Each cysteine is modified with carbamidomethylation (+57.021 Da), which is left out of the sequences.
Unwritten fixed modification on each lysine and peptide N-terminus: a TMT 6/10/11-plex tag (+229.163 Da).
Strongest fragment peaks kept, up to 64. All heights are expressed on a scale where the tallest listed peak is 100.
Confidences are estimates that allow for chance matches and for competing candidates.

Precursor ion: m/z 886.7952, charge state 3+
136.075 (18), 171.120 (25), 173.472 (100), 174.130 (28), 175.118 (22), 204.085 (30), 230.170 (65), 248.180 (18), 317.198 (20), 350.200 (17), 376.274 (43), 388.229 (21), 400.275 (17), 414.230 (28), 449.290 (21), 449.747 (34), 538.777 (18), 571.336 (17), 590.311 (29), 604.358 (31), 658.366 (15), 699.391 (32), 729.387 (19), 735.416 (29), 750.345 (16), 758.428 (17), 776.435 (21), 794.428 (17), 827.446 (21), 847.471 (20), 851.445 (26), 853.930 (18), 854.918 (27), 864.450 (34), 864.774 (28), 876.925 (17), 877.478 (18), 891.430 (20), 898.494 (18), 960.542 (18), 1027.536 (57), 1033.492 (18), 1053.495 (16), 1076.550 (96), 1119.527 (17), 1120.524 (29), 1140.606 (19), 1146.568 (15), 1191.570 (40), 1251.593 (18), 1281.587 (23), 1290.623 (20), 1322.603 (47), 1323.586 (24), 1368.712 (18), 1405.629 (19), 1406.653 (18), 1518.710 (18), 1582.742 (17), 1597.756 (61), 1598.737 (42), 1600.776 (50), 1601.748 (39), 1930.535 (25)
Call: LGGGGQQAEILDVDPDEPHIAAAR [0.99]
Modifications: only the fixed ones | Elemental formula: C111[13C]4H185N32[15N]O39 | Monoisotopic mass: 2657.3612 Da | Precursor error: +1.0 ppm | Share of listed intensity explained: 32% | Cleavages seen: 15 of 23 | Protein match: Amine oxidase domain-containing protein (CHLRE_13g587500v5, A0A2K3D0T7) | Position in protein: 555-578 | Neutral mass: 2657.364 Da | Residues whose order the peaks leave open: L1-G2, L11-D12, P15-D16, P18-I20
Marked peaks: 175.118 is y1; 317.198 is y3; 388.229 is y4; 735.416 is y7; 864.450 is y8; 1076.550 is y10; 538.777 is y10^2; 1191.570 is y11; 1290.623 is y12; 400.275 is b2; 571.336 is b5; 699.391 is b6; 827.446 is b7; 898.494 is b8; 1027.536 is b9; 1140.606 is b10; 1368.712 is b12; 230.170 is cleaved tag

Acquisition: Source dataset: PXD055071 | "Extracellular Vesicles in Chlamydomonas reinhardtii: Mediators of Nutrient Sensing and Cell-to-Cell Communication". The sample analysed here came from Chlamydomonas reinhardtii. Cells grown in TAP or nitrogen-free TAP under continuous light at 25 °C; extracellular vesicles isolated from culture medium and proteins analysed by LC-MS/MS on an Orbitrap Fusion. Sample conditions: material: extracellular vesicles from culture medium. Enzymatic digestion was performed using trypsin. Measured on Orbitrap Fusion (HCD).